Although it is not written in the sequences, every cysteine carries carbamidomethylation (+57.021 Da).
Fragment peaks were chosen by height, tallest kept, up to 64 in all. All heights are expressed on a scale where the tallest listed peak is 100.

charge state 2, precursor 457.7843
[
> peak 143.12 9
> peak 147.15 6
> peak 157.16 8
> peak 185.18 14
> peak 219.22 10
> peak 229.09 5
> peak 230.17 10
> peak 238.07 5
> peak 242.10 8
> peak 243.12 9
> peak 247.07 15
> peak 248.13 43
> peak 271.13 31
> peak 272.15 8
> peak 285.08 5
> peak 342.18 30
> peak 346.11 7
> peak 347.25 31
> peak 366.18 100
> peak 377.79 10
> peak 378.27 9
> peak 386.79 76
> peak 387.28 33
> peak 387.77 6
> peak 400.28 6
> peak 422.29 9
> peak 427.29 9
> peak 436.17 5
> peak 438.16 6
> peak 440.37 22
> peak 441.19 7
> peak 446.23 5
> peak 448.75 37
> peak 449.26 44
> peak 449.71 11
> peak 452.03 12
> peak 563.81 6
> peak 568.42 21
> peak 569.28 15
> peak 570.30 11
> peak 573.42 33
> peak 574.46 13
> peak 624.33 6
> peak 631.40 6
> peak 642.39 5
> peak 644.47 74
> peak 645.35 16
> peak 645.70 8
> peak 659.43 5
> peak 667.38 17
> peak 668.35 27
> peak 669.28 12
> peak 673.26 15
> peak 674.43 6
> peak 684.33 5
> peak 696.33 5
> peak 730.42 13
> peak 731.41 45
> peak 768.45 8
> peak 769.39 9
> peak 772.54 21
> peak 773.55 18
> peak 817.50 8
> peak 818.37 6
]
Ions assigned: 143.12 [b2], 147.15 [y1], 230.17 [y2-H2O], 243.12 [a3], 248.13 [y2], 271.13 [b3], 342.18 [b4], 347.25 [y3], 386.79 [y7^2], 422.29 [y8^2], 427.29 [a5], 438.16 [b5-NH3], 449.26 [prec-H2O^2], 568.42 [b6], 573.42 [y5], 574.46 [y5 isotope], 644.47 [y6], 645.35 [y6 isotope], 667.38 [b7], 768.45 [b8], 772.54 [y7]
Putative IDs:
  AAQAILVTK | 99%
Mods: none
Theoretical neutral mass: 913.5597 Da
Share of listed intensity explained: 47%
Backbone bonds with an ion: 7 of 8
From protein: Uncharacterized protein (AB1Y20_015871, A0AB34K264)
Location: 211-219
Organism: Prymnesium parvum
Neutral mass: 913.554 Da
Residues the ladder does not order: none

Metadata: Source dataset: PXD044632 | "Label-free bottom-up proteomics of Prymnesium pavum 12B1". Sample from Prymnesium parvum. The sample: strain: 12B1; material: lyophilized cell pellet; extract: tryptic peptides (urea/SDS lysate). Peptides were generated by digestion with trypsin. Which instrument and fragmentation? Orbitrap Fusion and CID. Expect fragment mass errors of up to 0.5 m/z.